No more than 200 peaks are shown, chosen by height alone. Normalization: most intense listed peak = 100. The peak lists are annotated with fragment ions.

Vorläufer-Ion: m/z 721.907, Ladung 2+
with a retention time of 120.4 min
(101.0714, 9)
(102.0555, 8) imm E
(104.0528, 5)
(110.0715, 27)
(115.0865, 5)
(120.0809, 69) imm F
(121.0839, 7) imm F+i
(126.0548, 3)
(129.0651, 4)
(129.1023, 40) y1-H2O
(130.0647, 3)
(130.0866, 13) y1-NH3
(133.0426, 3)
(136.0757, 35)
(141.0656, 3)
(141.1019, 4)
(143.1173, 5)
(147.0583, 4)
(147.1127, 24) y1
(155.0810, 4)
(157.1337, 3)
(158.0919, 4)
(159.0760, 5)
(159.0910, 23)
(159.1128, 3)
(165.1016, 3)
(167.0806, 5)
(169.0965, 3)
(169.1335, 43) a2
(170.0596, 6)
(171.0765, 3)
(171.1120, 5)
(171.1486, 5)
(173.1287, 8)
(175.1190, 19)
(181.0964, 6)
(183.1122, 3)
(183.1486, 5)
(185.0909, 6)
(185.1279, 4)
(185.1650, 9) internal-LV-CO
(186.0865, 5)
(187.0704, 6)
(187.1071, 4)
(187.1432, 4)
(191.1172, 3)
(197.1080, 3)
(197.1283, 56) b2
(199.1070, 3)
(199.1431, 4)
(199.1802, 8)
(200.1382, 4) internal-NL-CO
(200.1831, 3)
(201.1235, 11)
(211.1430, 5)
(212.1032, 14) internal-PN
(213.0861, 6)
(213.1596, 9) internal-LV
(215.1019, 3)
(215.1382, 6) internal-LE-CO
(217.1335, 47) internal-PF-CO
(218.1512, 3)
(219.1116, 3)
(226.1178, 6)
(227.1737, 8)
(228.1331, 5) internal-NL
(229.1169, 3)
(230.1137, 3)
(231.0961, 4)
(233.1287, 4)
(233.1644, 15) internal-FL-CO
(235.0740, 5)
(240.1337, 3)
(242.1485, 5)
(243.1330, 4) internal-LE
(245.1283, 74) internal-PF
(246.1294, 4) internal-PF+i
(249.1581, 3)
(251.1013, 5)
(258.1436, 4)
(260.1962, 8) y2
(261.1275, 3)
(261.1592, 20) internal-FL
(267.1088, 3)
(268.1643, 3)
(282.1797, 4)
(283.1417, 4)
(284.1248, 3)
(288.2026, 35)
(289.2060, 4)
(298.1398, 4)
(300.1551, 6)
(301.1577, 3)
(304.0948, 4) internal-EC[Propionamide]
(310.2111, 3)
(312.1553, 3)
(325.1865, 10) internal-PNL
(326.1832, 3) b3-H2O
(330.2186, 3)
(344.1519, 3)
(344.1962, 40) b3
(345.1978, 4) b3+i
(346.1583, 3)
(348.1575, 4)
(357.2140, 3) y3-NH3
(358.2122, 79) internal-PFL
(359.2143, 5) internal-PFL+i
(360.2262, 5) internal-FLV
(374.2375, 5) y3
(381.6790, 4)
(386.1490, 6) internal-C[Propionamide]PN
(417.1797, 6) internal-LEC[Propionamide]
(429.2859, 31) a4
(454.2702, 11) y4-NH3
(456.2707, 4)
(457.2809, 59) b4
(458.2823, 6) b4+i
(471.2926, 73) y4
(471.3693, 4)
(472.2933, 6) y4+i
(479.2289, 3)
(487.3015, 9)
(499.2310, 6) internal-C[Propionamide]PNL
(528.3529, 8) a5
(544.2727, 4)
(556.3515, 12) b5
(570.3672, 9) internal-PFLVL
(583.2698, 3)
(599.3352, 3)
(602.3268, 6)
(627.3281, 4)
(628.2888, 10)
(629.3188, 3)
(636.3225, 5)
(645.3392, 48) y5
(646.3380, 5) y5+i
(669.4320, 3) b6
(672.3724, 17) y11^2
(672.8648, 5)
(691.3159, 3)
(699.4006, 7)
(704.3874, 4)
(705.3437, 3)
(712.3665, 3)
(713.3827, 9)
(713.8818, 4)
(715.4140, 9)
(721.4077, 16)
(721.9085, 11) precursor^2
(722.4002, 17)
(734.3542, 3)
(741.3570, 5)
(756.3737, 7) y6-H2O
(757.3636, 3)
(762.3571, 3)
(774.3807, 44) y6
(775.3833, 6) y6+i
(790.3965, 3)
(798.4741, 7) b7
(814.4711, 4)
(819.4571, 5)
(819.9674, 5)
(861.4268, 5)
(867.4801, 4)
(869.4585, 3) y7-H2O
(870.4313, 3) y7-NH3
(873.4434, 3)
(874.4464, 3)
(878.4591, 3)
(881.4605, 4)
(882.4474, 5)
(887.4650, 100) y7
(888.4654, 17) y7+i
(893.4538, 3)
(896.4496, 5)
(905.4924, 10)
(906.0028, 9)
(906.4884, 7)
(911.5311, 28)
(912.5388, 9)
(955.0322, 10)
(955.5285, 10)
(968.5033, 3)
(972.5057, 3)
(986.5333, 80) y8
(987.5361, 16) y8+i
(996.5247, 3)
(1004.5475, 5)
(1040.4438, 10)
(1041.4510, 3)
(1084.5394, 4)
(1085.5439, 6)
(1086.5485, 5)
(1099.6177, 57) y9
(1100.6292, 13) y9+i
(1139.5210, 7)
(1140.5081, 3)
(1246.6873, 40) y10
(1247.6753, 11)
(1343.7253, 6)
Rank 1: VPFLVLEC[Propionamide]PNLK (prob. 90%)
Elemental formula: C68H111N15O17S; Backbone bonds with an ion: 11 of 11; Source protein: Oligosaccharyltransferase complex subunit OSTC (Ostc, Q78XF5); Precursor neutral mass: 1441.799 Da; Order not fixed by the main ion series: none

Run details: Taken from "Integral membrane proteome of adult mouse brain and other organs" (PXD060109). Origin (species): Mus musculus. Conditions of this sample: genotype: wild type; material: intestine; extract: integral membrane fraction (carbonate-extracted); time: adult. Protein cleavage by trypsin.